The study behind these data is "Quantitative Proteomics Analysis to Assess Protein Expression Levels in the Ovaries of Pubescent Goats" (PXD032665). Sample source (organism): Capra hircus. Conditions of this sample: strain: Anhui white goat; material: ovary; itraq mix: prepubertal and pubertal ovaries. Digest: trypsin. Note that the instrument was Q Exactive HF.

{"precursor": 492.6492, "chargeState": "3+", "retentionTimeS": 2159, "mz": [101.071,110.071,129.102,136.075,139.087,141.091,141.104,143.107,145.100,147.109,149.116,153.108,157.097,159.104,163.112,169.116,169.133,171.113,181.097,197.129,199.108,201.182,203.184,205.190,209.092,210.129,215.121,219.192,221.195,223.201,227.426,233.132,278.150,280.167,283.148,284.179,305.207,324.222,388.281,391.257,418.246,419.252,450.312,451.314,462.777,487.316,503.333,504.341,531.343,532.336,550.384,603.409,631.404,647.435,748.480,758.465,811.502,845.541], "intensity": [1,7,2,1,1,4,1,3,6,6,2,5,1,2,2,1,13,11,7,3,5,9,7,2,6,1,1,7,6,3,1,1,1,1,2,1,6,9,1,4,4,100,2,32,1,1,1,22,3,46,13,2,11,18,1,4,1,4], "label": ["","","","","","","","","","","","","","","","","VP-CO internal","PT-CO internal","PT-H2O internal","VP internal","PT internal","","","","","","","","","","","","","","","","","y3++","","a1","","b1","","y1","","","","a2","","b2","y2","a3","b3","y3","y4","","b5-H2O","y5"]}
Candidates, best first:
- [+304.2054]-NIVPTPVK[+304.2054]: 0.99
PTMs: an iTRAQ 8-plex tag on the N-terminus and an iTRAQ 8-plex tag on K8
Molecular formula: C54[13C]14H118N16[15N]2O17
Calculated mass: 1474.9333 Da
Precursor mass error: -5.1 ppm
Share of listed intensity explained: 72%
Source protein: Hydroxymethylglutaryl-CoA lyase, mitochondrial (HMGCL, A0A8C2SJ63)
Species: Capra hircus
Precursor neutral mass: 1474.926 Da